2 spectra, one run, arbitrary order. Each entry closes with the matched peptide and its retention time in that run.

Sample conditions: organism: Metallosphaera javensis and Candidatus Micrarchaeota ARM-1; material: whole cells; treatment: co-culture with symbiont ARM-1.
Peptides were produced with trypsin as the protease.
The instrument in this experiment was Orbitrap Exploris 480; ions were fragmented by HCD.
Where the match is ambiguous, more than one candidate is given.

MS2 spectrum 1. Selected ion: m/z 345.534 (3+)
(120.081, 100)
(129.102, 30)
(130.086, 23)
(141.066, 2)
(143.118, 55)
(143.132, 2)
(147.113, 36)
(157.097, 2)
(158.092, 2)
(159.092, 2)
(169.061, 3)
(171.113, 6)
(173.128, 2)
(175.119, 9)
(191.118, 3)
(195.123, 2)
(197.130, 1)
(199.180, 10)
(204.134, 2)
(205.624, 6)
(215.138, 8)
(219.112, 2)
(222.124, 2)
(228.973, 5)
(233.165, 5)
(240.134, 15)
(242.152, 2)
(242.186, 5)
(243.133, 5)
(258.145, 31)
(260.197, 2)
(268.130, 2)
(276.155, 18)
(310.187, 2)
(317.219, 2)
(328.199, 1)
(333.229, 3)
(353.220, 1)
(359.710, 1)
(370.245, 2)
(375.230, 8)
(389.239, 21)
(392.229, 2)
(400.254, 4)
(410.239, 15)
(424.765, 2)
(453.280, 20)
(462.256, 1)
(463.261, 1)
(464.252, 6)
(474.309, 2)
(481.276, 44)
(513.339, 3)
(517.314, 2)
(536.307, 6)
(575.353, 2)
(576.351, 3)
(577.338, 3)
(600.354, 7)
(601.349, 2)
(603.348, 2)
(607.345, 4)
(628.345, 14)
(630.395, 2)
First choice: EGVK(me)AFLEK, 90%
Annotation:
(120.081, 100) (F immonium)
(129.102, 30) (y1-H2O)
(130.086, 23) (y1-NH3)
(141.066, 2) (unassigned)
(143.118, 55) (unassigned)
(143.132, 2) (unassigned)
(147.113, 36) (y1)
(157.097, 2) (internal GV)
(158.092, 2) (unassigned)
(159.092, 2) (unassigned)
(169.061, 3) (b2-H2O)
(171.113, 6) (unassigned)
(173.128, 2) (unassigned)
(175.119, 9) (unassigned)
(191.118, 3) (internal AF-CO)
(195.123, 2) (y3^2)
(197.130, 1) (unassigned)
(199.180, 10) (unassigned)
(204.134, 2) (unassigned)
(205.624, 6) (b4-H2O^2)
(215.138, 8) (internal LE-CO)
(219.112, 2) (internal AF)
(222.124, 2) (unassigned)
(228.973, 5) (unassigned)
(233.165, 5) (unassigned)
(240.134, 15) (unassigned)
(242.152, 2) (unassigned)
(242.186, 5) (internal VK(me))
(243.133, 5) (internal LE)
(258.145, 31) (a3)
(260.197, 2) (unassigned)
(268.130, 2) (b3-H2O)
(276.155, 18) (y2)
(310.187, 2) (unassigned)
(317.219, 2) (unassigned)
(328.199, 1) (unassigned)
(333.229, 3) (unassigned)
(353.220, 1) (unassigned)
(359.710, 1) (unassigned)
(370.245, 2) (internal GVK(me)A)
(375.230, 8) (y6^2)
(389.239, 21) (y3)
(392.229, 2) (unassigned)
(400.254, 4) (unassigned)
(410.239, 15) (b4-H2O)
(424.765, 2) (y7^2)
(453.280, 20) (y8^2)
(462.256, 1) (unassigned)
(463.261, 1) (unassigned)
(464.252, 6) (unassigned)
(474.309, 2) (internal K(me)AFL)
(481.276, 44) (b5-H2O)
(513.339, 3) (unassigned)
(517.314, 2) (unassigned)
(536.307, 6) (y4)
(575.353, 2) (unassigned)
(576.351, 3) (unassigned)
(577.338, 3) (unassigned)
(600.354, 7) (unassigned)
(601.349, 2) (unassigned)
(603.348, 2) (unassigned)
(607.345, 4) (y5)
(628.345, 14) (b6-H2O)
(630.395, 2) (unassigned)
RT: 28.0 min

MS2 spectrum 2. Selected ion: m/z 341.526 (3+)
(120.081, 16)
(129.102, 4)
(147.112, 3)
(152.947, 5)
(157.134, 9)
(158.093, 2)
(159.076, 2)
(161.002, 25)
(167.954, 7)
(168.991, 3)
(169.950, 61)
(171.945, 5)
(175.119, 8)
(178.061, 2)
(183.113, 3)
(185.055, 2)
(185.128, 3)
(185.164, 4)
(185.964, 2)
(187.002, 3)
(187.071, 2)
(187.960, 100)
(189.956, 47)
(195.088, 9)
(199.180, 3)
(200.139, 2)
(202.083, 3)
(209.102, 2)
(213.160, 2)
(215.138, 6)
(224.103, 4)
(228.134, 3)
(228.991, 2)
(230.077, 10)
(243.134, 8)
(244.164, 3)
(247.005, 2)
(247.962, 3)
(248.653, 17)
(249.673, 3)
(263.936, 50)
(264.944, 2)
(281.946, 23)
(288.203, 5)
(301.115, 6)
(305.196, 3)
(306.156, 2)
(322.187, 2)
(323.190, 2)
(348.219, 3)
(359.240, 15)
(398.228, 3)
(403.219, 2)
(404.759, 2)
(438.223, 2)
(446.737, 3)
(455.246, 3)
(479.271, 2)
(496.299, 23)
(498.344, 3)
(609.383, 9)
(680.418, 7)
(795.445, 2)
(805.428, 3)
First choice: INDALHALR, 90%
Annotation:
(120.081, 16) (unassigned)
(129.102, 4) (unassigned)
(147.112, 3) (unassigned)
(152.947, 5) (unassigned)
(157.134, 9) (unassigned)
(158.093, 2) (y1-NH3)
(159.076, 2) (unassigned)
(161.002, 25) (unassigned)
(167.954, 7) (unassigned)
(168.991, 3) (unassigned)
(169.950, 61) (unassigned)
(171.945, 5) (unassigned)
(175.119, 8) (y1)
(178.061, 2) (unassigned)
(183.113, 3) (unassigned)
(185.055, 2) (unassigned)
(185.128, 3) (unassigned)
(185.164, 4) (unassigned)
(185.964, 2) (unassigned)
(187.002, 3) (unassigned)
(187.071, 2) (unassigned)
(187.960, 100) (unassigned)
(189.956, 47) (unassigned)
(195.088, 9) (unassigned)
(199.180, 3) (unassigned)
(200.139, 2) (a2)
(202.083, 3) (unassigned)
(209.102, 2) (unassigned)
(213.160, 2) (unassigned)
(215.138, 6) (unassigned)
(224.103, 4) (unassigned)
(228.134, 3) (b2)
(228.991, 2) (unassigned)
(230.077, 10) (unassigned)
(243.134, 8) (unassigned)
(244.164, 3) (unassigned)
(247.005, 2) (unassigned)
(247.962, 3) (unassigned)
(248.653, 17) (y4^2)
(249.673, 3) (unassigned)
(263.936, 50) (unassigned)
(264.944, 2) (unassigned)
(281.946, 23) (unassigned)
(288.203, 5) (y2)
(301.115, 6) (unassigned)
(305.196, 3) (y5^2)
(306.156, 2) (unassigned)
(322.187, 2) (unassigned)
(323.190, 2) (unassigned)
(348.219, 3) (unassigned)
(359.240, 15) (y3)
(398.228, 3) (y7^2)
(403.219, 2) (unassigned)
(404.759, 2) (unassigned)
(438.223, 2) (unassigned)
(446.737, 3) (y8-NH3^2)
(455.246, 3) (y8^2)
(479.271, 2) (y4-NH3)
(496.299, 23) (y4)
(498.344, 3) (unassigned)
(609.383, 9) (y5)
(680.418, 7) (y6)
(795.445, 2) (y7)
(805.428, 3) (unassigned)
RT: 35.8 min